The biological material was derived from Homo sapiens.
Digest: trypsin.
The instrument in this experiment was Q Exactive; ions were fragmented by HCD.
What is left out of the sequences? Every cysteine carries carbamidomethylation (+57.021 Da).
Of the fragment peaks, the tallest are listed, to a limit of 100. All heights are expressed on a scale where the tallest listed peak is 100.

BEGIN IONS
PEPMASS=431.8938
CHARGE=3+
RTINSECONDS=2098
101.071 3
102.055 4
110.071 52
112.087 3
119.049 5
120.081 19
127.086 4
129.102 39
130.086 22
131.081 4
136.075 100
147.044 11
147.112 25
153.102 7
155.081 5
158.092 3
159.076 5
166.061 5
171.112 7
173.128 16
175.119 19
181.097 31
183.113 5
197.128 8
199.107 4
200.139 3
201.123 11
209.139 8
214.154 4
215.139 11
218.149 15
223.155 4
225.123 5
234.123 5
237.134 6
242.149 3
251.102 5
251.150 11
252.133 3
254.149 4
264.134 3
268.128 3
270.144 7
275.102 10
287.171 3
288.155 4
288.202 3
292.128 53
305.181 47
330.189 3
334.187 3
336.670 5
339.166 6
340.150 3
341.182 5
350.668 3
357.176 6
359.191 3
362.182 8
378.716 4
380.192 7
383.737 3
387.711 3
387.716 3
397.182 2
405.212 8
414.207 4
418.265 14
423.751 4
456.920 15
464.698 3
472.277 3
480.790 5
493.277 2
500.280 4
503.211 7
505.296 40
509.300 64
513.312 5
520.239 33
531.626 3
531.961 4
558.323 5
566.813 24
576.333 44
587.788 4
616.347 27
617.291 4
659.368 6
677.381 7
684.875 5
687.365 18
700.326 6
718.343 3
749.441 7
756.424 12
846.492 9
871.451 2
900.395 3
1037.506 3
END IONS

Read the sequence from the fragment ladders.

The neutral mass of the precursor (m/z 431.8938, 3+) is 1292.660 Da.

y fragments, read from the C-terminus, starting with one water and one proton (19.018):
y1 147.112: +128.094 = K
y2 218.149: +71.037 = A
y3 305.181: +87.032 = S
y4 418.265: +113.084 = L/I
y5 505.296: +87.031 = S
y6 576.333: +71.037 = A
y7 677.381: +101.048 = T
Mass difference, last y ion to MH+: 616.29 = a gap, not read here

b series, N-terminal residue first, counted from a proton (1.007):
b2 292.128: +291.121 = a gap consistent with Q + Y
b3 405.212: +113.084 = L/I
b4 520.239: +115.027 = D
b5 617.291: +97.052 = P
b6 718.343: +101.052 = T

These steps get as far as <291.121>LDPTASLSAK, leaving the gaps open. Mass does not tell L from I, so L stands for either.

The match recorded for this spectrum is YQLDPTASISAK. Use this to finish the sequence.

Gap 291.121 -> YQ (291.122)
The peptide's calculated mass is 1292.661 Da.

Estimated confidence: firm
Fragment matches:
101.071 Q immonium
129.102 y1-18
130.086 y1-17
131.081 internal AS-28
136.075 Y immonium
147.112 y1
159.076 internal AS
171.112 internal PT-28
181.097 internal PT-18
199.107 internal PT
200.139 y2-18
201.123 y2-17
214.154 internal QL-28
218.149 y2
242.149 internal QL
252.133 internal PTA-18
264.134 a2
270.144 internal PTA
275.102 b2-17
287.171 y3-18
288.155 y3-17
292.128 b2
305.181 y3
330.189 y7-18^2+
357.176 internal QLD
359.191 internal ASIS
378.716 y8-18^2+
387.716 y8^2+
405.212 b3
418.265 y4
503.211 b4-17
505.296 y5
520.239 b4
558.323 y6-18
576.333 y6
617.291 b5
659.368 y7-18
677.381 y7
700.326 b6-18
718.343 b6
756.424 y8-18
871.451 y9-18